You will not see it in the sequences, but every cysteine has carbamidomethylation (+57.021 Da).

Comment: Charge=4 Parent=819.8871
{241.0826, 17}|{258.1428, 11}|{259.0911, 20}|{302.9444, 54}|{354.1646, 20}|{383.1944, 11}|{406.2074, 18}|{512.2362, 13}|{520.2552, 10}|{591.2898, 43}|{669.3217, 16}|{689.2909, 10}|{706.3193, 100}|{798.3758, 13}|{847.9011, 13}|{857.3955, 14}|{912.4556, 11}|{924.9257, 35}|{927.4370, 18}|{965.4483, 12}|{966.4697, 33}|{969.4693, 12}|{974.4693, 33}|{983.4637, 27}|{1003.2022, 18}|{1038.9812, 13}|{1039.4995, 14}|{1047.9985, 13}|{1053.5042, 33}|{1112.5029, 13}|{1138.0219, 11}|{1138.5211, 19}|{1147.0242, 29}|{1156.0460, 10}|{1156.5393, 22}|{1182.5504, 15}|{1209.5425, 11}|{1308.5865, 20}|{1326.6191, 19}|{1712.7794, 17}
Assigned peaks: 241.0826 (EE-H2O internal), 258.1428 (y2-NH3), 259.0911 (EE internal), 354.1646 (b3-H2O), 383.1944 (EPGV internal), 406.2074 (y3), 512.2362 (PGVQ[+0.9840]E internal), 520.2552 (y4), 591.2898 (y5), 689.2909 (y6-NH3), 706.3193 (y6), 847.9011 (b14-H2O^2), 924.9257 (b16-H2O^2), 966.4697 (y8), 974.4693 (b17-H2O^2), 983.4637 (b8), 1038.9812 (b18-H2O^2), 1039.4995 (b18-NH3^2), 1047.9985 (b18^2), 1053.5042 (y9), 1112.5029 (b9), 1138.5211 (y20-H2O^2), 1147.0242 (b20-H2O^2), 1156.0460 (b20^2), 1156.5393 (b20^2+i), 1182.5504 (y10), 1209.5425 (b10-H2O), 1308.5865 (b11-H2O), 1326.6191 (b11), 1712.7794 (b14)
Potential peptides:
  ELEEQPTREDVKEEPGVQ[+0.9840]ESFLDANMQK	35%

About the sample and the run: Organism(s): Homo sapiens. Conditions of this sample: strain: HEK293; material: cells; extract: FLAG immunoprecipitation. The sample was digested using trypsin. Run on Q Exactive HF, fragmented with HCD.